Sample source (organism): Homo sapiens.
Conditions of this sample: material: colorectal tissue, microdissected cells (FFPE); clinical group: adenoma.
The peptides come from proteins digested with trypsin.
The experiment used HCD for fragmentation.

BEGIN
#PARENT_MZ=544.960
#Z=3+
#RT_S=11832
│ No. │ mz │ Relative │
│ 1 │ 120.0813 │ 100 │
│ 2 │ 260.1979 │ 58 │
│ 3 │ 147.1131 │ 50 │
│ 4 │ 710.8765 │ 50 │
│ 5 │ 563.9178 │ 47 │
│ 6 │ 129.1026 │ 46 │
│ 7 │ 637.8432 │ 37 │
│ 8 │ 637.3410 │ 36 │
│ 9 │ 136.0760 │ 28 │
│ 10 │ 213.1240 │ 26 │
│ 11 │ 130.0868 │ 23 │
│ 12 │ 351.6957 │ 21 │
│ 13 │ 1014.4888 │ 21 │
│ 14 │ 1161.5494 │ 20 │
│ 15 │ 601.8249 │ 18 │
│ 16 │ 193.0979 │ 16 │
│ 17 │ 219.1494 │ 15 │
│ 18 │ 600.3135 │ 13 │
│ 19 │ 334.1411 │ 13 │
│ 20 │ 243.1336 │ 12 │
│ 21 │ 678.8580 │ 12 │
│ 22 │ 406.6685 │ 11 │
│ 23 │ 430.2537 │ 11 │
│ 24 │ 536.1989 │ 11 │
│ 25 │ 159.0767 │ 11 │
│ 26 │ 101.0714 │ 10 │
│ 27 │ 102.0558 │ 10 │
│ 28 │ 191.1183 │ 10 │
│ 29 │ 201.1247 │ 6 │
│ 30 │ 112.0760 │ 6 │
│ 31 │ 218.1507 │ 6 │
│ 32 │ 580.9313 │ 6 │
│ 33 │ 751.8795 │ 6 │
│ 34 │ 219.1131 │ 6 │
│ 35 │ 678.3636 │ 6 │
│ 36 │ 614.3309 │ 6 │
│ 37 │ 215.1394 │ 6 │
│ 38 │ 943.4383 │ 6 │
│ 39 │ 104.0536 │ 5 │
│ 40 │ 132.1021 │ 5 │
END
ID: [Acetyl]-AVFADLDLRAGSDLK
Confidence: very likely, 90%
Modified residues: acetylation on the N-terminus
Explained intensity: 60%
Bonds covered: 6 of 14
Neutral mass: 1631.858 Da
Peaks accounted for:
imm. F	120.0813
y1-H2O	129.1026
y1-NH3	130.0868
y1	147.1131
int FA-CO	191.1183
b2	213.1240
int FA	219.1131
y2	260.1979
int FAD	334.1411
y8++	430.2537
y11++	601.8249
y12++	637.3410
y12++ isotope	637.8432
y13++	710.8765